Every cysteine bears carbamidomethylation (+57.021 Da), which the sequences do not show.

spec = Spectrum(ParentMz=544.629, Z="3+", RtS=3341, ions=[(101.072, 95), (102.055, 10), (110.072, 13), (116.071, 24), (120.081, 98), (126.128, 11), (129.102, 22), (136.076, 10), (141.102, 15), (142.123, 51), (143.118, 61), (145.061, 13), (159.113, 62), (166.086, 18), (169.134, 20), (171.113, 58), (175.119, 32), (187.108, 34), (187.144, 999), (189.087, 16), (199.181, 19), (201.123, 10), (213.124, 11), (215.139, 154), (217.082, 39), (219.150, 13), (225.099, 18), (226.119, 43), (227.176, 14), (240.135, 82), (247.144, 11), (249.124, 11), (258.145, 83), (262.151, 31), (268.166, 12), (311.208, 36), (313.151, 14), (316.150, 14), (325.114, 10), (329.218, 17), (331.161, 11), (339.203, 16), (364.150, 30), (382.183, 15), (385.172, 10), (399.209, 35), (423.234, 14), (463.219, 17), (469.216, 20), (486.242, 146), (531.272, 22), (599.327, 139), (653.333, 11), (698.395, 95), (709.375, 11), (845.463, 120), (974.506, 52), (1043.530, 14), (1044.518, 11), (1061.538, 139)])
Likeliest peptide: TILGSVSEFVISHSR
Reliability: confident, 99%
Next best: none in contention
Elemental formula: C72H118N20O23
Theoretical neutral mass: 1630.8679 Da
Backbone bonds with an ion: 10 of 14
Order taken from the database: T1-I2, L3-V6
Peak assignments: 175.119: y1, 262.151: y2, 399.209: y3, 486.242: y4, 599.327: y5, 698.395: y6, 845.463: y7, 423.234: y7^2+, 974.506: y8, 1061.538: y9, 531.272: y9^2+, 709.375: y13^2+, 215.139: b2, 382.183: y3-NH3, 469.216: y4-NH3, 1043.530: y9-H2O, 1044.518: y9-NH3, 187.144: a2, 143.118: LG-CO internal, 145.061: GS internal, 159.113: SV-CO internal, 171.113: LG internal, 187.108: SV internal, 189.087: SE-CO internal, 199.181: IL-CO internal, 201.123: IS internal, 217.082: SE internal, 219.150: FV-CO internal, 225.099: SH internal, 227.176: IL internal, 240.135: LGS-H2O internal, 247.144: FV internal, 258.145: LGS internal, 316.150: VSE internal, 331.161: GSVS internal, 364.150: SEF internal, 463.219: VSEF internal, 102.055: imm E, 110.072: imm H, 120.081: imm F

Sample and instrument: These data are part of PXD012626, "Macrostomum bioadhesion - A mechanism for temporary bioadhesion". The material is from Macrostomum lignano. Conditions of this sample: strain: DV1. Digested with trypsin. Acquisition: HCD on Q Exactive.